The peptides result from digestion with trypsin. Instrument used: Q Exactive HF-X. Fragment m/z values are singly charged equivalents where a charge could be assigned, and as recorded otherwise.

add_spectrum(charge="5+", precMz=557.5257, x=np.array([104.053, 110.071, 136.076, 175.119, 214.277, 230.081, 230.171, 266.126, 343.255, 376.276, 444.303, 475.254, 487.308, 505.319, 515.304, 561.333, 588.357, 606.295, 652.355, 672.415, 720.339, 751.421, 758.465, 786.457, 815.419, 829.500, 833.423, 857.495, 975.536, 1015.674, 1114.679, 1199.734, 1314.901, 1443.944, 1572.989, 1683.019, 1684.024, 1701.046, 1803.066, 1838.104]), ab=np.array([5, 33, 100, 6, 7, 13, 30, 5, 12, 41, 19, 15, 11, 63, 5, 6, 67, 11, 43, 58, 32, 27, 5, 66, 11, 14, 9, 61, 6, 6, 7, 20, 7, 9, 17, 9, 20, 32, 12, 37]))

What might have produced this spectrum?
{"(tmt)-MNMNILHQEELIAQK(tmt)K(tmt)R": 0.99}

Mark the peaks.
175.12 [y1], 1314.90 [y7], 1443.94 [y8], 1572.99 [y9], 1701.05 [y10], 1838.10 [y11], 475.25 [b2], 606.30 [b3], 720.34 [b4], 833.42 [b5], 751.42 [b15+++], 1684.02 [y10-NH3], 815.42 [b5-H2O], 104.05 [Imm-M], 110.07 [Imm-H], 230.17 [intact tag]

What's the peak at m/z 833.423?
The ion observed at m/z 833.423 is b5. It represents the first 5 residues (MNMNI), charge 1+.